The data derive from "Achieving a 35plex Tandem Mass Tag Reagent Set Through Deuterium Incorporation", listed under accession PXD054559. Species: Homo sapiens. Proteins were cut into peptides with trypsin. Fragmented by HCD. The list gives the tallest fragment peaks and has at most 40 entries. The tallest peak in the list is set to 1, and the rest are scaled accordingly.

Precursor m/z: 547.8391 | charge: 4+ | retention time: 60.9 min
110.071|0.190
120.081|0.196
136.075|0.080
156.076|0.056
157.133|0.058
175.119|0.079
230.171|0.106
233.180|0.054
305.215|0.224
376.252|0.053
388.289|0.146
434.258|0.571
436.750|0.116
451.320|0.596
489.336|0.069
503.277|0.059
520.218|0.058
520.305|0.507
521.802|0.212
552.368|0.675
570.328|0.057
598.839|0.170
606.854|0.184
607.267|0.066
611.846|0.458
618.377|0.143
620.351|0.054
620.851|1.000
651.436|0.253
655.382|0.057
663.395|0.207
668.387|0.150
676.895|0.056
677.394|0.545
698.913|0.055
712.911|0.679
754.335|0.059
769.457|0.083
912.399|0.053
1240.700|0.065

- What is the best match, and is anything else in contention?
    [+304.2071]-ARPQDLGPTIAIVTK[+304.2071] (near certain, 99%)

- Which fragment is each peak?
  whole tag 305.215 | b1+ 376.252 | b5++ 436.750 | y1+ 451.320 | b7++ 521.802 | y2+ 552.368 | b8++ 570.328 | b9-H2O++ 611.846 | b9++ 620.851 | y3+ 651.436 | b10-H2O++ 668.387 | b10++ 677.394 | b11++ 712.911 | b12++ 769.457 | b9+ 1240.700

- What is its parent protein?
  TBC1 domain family member 5 (TBC1D5, Q92609), residues 286 to 300.

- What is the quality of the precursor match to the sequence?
  Calculated m/z: 547.8382; error: +1.7 ppm.

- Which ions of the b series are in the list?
  b1, b5, b7, b8, b9, b10, b11 and b12.

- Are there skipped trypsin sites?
  Zero.